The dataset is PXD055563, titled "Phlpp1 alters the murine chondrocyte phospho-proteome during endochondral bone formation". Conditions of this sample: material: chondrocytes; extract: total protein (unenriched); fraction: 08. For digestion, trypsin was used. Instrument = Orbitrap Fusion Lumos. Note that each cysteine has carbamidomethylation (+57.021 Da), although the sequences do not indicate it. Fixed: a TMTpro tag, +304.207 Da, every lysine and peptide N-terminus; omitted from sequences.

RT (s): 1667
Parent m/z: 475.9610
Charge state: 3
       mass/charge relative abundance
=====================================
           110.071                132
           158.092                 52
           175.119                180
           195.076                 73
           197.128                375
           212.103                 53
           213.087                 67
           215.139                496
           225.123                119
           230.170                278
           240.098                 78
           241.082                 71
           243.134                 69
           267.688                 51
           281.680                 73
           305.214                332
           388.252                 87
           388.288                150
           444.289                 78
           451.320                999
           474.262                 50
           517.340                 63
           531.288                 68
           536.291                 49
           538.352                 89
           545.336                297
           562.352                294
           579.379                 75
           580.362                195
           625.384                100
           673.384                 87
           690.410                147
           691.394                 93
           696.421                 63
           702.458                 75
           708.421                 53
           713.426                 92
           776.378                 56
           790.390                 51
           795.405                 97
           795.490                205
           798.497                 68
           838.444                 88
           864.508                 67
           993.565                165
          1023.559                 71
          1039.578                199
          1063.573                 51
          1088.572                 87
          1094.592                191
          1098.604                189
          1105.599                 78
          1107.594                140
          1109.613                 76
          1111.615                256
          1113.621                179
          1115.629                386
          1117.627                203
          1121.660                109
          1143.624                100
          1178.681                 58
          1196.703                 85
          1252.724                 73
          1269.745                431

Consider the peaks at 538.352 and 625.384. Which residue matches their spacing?
Delta = 87.032; match: serine (S) (residue mass 87.032).

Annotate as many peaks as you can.
451.320 (y1), 538.352 (y2), 625.384 (y3), 696.421 (y4), 864.508 (y6), 545.336 (b2-NH3), 713.426 (b4-NH3), 305.214 (whole tag)

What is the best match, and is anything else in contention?
RTPAASSK
Est. probability: 99%
Could also be: none in contention

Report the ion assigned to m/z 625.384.
m/z 625.384 is assigned as y3, that is, the last 3 residues (SSK), charge 1+.

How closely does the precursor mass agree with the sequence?
The calculated m/z equals 475.9605; accordingly, the error equals +1.1 ppm.

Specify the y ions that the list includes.
y1, y2, y3, y4 and y6.

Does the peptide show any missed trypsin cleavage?
Number missed: 1, directly after R1.